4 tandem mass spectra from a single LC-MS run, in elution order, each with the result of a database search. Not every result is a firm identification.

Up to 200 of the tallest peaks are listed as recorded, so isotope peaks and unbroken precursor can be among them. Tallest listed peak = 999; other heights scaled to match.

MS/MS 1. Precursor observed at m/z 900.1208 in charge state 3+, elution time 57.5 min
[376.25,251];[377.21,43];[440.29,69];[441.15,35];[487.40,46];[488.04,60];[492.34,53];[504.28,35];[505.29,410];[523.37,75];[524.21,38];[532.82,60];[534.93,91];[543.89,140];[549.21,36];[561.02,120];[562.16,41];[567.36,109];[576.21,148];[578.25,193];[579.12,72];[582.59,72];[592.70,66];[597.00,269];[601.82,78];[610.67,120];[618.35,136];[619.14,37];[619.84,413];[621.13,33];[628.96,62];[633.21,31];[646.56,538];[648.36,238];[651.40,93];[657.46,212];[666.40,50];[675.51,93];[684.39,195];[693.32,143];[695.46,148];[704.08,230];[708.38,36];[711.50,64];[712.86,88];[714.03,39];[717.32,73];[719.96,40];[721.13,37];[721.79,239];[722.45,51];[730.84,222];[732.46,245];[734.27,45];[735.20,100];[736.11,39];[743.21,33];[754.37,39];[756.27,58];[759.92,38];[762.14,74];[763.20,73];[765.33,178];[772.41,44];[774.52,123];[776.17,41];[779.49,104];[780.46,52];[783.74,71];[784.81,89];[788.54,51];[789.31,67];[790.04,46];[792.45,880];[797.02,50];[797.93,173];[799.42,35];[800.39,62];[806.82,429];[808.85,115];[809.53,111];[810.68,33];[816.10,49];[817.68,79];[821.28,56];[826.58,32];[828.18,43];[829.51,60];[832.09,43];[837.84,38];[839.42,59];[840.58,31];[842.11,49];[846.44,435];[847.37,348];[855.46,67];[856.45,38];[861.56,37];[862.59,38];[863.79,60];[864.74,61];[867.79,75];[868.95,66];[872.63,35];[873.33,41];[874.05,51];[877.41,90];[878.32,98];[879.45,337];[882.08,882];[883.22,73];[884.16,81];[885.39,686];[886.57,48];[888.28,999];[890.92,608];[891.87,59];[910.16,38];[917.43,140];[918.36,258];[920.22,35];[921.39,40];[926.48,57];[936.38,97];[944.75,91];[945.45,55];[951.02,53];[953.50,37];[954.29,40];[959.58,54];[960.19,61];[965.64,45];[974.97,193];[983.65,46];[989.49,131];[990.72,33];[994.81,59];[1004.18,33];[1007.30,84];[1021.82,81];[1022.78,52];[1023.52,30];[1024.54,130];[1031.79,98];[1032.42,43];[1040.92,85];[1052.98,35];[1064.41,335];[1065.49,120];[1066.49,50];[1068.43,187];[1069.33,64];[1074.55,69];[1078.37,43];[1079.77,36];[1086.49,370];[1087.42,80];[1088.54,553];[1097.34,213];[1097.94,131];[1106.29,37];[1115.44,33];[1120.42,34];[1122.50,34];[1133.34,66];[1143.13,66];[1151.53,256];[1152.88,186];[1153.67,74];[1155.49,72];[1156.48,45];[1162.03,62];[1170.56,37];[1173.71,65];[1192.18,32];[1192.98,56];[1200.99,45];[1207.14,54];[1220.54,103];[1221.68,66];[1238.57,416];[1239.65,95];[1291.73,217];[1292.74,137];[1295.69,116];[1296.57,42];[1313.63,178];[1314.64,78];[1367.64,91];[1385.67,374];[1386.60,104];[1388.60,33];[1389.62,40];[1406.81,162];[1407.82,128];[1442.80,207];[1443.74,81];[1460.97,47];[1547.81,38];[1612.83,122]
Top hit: (+229.16)-FDSNVSGQSSFGTS(-18.01)PAADNIEK(+229.16) 60%; or (+229.16)-FDSNVSGQSSFGT(-18.01)SPAADNIEK(+229.16) 30%
Observed mass: 2697.341 Da
Identified fragments (first sequence): {"376.25": "y1", "505.29": "y2", "618.35": "y3", "732.46": "y4", "989.49": "y7", "1086.49": "y8", "543.89": "y8^2+", "578.25": "y9^2+", "1313.63": "y11", "657.46": "y11^2+", "730.84": "y12^2+", "1547.81": "y13", "774.52": "y13^2+", "882.08": "y15^2+", "492.34": "b2", "792.45": "b5", "879.45": "b6", "936.38": "b7", "1064.41": "b8", "1151.53": "b9", "1238.57": "b10", "619.84": "b10^2+", "1385.67": "b11", "721.79": "b12^2+", "1612.83": "b14", "806.82": "b14^2+", "890.92": "b16^2+", "1040.92": "b19^2+", "1295.69": "y11-H2O", "1220.54": "b10-H2O", "1367.64": "b11-H2O", "684.39": "b11-H2O^2+", "712.86": "b12-H2O^2+", "797.93": "b14-H2O^2+", "846.44": "b15-H2O^2+", "917.43": "b17-H2O^2+", "974.97": "b18-H2O^2+", "1088.54": "b20-H2O^2+", "693.32": "b4 or b11^2+", "918.36": "y6 or b7-H2O", "1065.49": "b8 13C", "1087.42": "y8 13C", "1221.68": "b10-H2O 13C", "1296.57": "y11-H2O 13C", "1314.64": "y11 13C", "1386.60": "b11 13C"}

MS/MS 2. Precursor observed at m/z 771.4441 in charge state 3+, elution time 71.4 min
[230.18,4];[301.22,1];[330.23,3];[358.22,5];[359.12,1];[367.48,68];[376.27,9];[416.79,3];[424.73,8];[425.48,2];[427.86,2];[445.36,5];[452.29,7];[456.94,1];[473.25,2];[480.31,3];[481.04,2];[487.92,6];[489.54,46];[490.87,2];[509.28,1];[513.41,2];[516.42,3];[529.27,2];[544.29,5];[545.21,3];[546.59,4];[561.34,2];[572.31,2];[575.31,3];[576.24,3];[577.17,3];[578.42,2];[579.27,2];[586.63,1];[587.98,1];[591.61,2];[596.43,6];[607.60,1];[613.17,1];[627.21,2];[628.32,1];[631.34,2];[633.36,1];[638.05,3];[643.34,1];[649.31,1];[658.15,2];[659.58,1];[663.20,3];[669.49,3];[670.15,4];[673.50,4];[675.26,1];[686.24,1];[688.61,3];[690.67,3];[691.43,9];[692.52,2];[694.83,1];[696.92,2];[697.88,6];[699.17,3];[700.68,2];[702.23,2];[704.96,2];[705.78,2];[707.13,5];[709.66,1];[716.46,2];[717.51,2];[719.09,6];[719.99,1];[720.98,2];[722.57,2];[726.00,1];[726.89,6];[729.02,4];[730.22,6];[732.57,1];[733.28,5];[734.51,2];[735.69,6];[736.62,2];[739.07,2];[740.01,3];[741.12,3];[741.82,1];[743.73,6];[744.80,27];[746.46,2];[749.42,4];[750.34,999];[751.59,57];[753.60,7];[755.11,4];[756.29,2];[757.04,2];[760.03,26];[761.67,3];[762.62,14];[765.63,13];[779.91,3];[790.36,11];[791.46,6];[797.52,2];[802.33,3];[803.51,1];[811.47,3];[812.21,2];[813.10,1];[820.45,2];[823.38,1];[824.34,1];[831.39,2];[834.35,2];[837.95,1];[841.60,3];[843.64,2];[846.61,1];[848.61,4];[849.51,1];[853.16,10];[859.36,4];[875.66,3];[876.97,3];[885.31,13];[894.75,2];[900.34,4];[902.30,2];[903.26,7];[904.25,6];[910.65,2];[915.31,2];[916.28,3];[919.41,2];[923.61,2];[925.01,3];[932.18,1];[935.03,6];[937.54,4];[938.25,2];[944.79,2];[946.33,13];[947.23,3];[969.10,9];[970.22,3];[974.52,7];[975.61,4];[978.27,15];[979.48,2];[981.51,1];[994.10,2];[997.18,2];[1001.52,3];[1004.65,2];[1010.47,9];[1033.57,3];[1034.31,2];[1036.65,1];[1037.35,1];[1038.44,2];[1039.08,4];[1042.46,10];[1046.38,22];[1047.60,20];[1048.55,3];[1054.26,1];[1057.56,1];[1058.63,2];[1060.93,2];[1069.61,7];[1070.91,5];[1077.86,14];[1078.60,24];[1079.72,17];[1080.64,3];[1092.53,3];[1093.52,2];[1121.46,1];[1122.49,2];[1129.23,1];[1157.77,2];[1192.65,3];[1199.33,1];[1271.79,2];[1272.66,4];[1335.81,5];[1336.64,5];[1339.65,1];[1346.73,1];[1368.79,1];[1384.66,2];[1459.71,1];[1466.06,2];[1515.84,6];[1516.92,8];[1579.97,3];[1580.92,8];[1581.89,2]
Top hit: (+229.16)-QSVFVLAM(+15.99)VDEDK(+229.16)K(+229.16) 75%; or something unlisted 25%
Observed mass: 2311.310 Da
Identified fragments: {"367.48": "y2^2+", "489.54": "y4^2+"}

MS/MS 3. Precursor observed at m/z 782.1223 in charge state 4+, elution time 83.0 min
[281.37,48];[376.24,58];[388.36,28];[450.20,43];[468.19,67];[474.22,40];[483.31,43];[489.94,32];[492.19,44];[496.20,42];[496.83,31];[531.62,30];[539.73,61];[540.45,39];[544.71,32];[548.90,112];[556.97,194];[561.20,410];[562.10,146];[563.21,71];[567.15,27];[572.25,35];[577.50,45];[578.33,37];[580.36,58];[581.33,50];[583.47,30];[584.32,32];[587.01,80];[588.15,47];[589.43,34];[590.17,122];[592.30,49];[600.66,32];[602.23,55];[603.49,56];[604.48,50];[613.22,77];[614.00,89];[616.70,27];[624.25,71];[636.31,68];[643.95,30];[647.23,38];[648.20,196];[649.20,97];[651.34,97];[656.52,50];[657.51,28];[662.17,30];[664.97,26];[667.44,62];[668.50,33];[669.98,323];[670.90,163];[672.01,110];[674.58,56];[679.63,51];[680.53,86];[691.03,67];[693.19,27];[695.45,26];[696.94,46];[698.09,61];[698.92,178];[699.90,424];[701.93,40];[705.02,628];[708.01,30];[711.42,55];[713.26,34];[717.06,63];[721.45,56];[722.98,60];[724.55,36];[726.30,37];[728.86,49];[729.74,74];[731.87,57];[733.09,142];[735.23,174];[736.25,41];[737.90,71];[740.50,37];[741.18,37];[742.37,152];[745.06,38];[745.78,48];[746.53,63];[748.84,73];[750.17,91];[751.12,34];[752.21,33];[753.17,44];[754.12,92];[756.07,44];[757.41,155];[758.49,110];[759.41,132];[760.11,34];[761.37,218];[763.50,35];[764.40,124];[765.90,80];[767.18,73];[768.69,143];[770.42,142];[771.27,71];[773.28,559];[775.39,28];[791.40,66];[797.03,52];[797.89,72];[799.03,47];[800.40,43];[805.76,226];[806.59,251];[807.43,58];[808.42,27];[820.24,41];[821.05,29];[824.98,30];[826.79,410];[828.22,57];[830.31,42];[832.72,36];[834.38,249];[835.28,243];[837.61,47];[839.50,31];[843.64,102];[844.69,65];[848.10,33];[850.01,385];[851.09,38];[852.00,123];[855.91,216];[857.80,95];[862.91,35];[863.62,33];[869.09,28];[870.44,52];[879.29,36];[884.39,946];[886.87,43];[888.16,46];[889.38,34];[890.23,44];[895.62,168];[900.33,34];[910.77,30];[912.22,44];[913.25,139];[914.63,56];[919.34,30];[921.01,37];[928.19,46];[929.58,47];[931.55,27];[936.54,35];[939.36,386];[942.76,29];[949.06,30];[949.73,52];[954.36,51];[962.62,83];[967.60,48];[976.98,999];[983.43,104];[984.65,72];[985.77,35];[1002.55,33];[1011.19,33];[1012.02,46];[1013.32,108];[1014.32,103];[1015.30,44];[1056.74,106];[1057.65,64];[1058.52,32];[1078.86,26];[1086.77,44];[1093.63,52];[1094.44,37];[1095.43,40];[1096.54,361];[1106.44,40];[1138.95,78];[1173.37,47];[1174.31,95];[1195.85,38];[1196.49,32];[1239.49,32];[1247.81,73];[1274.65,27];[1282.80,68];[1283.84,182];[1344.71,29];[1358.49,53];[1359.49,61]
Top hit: (+229.16)-RLDLTYSFLGSQGVGQC(+57.02)YDSSPC(+57.02)ER selected as M+1 95%
Mods: a TMT 6/10/11-plex tag on the N-terminus, carbamidomethylation on C17 and carbamidomethylation on C23; Observed mass: 3124.460 Da (M+1 peak); Order taken from the database: R1-L9, G10-Q12, P22-R25
Identified fragments: {"561.20": "y4", "648.20": "y5", "735.23": "y6", "850.01": "y7", "1013.32": "y8", "1173.37": "y9", "651.34": "y10^2+", "1358.49": "y11", "669.98": "b9^2+", "805.76": "b12^2+", "834.38": "b13^2+", "884.39": "b14^2+", "976.98": "b16^2+", "1056.74": "b17^2+", "562.10": "y4 13C", "649.20": "y5 13C", "736.25": "y6 13C", "851.09": "y7 13C"}

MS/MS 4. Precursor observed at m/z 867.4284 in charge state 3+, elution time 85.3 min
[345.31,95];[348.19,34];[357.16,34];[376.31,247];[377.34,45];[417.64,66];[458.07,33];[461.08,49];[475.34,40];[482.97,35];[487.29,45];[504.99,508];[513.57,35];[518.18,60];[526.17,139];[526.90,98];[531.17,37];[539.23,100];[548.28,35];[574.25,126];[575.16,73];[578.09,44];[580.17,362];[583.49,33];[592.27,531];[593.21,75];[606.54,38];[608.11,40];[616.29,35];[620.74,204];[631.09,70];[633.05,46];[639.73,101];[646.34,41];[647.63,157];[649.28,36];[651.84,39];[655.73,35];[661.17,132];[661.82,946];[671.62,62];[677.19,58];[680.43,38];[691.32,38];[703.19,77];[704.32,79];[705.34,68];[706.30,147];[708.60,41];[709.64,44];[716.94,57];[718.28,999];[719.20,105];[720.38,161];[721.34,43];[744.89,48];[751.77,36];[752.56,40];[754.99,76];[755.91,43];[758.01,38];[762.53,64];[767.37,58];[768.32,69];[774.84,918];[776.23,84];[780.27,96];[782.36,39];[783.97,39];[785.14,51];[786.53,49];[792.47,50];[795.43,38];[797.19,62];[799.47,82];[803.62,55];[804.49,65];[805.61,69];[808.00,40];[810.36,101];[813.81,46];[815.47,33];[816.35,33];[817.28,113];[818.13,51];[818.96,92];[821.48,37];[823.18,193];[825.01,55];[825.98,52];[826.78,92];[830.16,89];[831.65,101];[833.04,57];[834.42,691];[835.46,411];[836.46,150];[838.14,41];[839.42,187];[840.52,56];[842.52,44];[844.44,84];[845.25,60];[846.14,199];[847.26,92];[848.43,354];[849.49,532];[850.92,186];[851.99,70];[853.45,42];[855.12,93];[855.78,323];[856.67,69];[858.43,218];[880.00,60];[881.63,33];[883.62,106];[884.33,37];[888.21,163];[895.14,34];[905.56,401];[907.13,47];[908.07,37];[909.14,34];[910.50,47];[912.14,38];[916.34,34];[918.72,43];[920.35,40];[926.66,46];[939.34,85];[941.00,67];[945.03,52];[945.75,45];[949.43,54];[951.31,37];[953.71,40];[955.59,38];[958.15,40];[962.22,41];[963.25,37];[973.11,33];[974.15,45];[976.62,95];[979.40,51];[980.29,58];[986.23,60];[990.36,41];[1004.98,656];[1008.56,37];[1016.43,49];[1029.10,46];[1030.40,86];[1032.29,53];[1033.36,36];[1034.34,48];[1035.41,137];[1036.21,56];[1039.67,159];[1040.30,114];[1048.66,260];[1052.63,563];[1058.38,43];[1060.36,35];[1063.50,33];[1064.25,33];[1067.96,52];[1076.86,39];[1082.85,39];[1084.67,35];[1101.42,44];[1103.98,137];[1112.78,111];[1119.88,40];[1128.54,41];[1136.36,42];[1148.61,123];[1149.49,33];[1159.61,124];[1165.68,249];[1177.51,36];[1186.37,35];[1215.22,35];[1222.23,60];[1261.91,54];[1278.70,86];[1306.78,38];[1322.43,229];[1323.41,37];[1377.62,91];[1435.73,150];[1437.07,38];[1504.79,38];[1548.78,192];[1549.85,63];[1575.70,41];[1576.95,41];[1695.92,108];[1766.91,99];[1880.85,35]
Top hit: (+229.16)-DPNDHTVC(+47.98)YLLFANQSEK(+229.16) 70%; or something unlisted 30%
Observed mass: 2599.263 Da
Identified fragments: {"376.31": "y1", "592.27": "y3", "720.38": "y4", "834.42": "y5", "905.56": "y6", "1052.63": "y7", "526.90": "y7^2+", "1165.68": "y8", "1278.70": "y9", "639.73": "y9^2+", "1128.54": "y17^2+", "345.31": "b1", "1008.56": "b7", "504.99": "b7^2+", "1159.61": "b8", "580.17": "b8^2+", "661.82": "b9^2+", "1435.73": "b10", "718.28": "b10^2+", "1548.78": "b11", "774.84": "b11^2+", "1695.92": "b12", "848.43": "b12^2+", "1766.91": "b13", "1880.85": "b14", "941.00": "b14^2+", "1004.98": "b15^2+", "1048.66": "b16^2+", "487.29": "y2-H2O", "1148.61": "y8-NH3", "888.21": "y13-H2O^2+", "539.23": "b3-NH3", "839.42": "b12-H2O^2+", "1039.67": "b16-H2O^2+", "1103.98": "b17-H2O^2+", "377.34": "y1 13C", "593.21": "y3 13C", "835.46": "y5 13C", "1149.49": "y8-NH3 13C", "1549.85": "b11 13C"}

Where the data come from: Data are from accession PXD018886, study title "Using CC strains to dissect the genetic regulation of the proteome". The sample was taken from Mus musculus. Recorded for this sample: material: liver; strain: Collaborative Cross inbred strains (mixed); mixed: 10 Collaborative Cross mice of both sexes plus pooled reference channel. Digest: trypsin. MS instrument: Orbitrap Fusion Lumos | fragmentation: CID. Expect fragment mass errors of up to 0.5 m/z.